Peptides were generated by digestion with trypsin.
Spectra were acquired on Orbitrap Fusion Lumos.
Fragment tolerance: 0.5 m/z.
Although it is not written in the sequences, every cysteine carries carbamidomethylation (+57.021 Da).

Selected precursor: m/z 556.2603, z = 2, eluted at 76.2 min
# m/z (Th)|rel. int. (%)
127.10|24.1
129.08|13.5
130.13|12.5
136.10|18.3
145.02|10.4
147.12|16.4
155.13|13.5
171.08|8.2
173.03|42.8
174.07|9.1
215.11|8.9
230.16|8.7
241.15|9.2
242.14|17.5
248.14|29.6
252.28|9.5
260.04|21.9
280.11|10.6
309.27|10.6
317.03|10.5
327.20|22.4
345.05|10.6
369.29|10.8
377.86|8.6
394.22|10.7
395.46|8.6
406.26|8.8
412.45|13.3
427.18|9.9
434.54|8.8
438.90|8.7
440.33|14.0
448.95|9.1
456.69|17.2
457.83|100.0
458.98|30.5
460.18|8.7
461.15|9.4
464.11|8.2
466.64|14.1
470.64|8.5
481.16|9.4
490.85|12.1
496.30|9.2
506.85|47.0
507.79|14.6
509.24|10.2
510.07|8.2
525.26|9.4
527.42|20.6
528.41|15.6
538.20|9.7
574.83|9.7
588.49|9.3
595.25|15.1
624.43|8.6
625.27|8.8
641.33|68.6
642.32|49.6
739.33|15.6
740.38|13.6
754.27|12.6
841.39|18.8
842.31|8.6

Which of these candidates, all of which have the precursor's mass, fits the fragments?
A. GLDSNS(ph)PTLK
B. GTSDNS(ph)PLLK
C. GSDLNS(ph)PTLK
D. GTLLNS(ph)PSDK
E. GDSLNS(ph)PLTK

E

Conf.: 95%
Peak annotations: 129.08 is y1-H2O, 145.02 is a2, 147.12 is y1, 173.03 is b2, 230.16 is y2-H2O, 242.14 is b3-H2O, 248.14 is y2, 260.04 is b3, 506.85 is prec-H3PO4++, 625.27 is y5, 641.33 is y6-H3PO4, 739.33 is y6, 841.39 is y8-H3PO4, 842.31 is y8-H3PO4 iso1